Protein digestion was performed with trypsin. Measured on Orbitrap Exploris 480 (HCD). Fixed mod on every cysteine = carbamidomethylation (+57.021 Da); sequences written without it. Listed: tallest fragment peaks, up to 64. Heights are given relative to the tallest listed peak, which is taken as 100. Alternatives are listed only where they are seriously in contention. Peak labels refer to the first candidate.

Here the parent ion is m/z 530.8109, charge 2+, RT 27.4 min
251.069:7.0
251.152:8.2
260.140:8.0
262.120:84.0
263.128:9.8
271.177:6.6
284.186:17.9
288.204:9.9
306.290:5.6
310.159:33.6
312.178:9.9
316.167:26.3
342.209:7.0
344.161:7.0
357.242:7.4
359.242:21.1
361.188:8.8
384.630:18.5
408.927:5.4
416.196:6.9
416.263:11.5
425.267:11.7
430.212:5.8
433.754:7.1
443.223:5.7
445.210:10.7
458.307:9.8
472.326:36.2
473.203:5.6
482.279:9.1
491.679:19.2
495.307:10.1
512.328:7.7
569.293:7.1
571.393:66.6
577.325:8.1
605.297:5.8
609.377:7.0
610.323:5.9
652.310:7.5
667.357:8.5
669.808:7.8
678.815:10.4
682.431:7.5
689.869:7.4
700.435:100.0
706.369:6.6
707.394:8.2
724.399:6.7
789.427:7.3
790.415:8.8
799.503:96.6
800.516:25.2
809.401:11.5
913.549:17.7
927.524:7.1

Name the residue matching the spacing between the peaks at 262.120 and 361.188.
Observed difference: 99.068. Matching residue: valine (V). Residue mass: 99.068.

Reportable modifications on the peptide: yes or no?
None.

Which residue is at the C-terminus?
R, that is, arginine.

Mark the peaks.
262.120 b2
271.177 y2-NH3
288.204 y2
344.161 b3-NH3
359.242 y3
361.188 b3
472.326 y4
473.203 b4-NH3
571.393 y5
682.431 y6-H2O
700.435 y6
799.503 y7
913.549 y8

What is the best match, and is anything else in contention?
FNVEVIAIR (99%)

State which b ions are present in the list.
b2 and b3.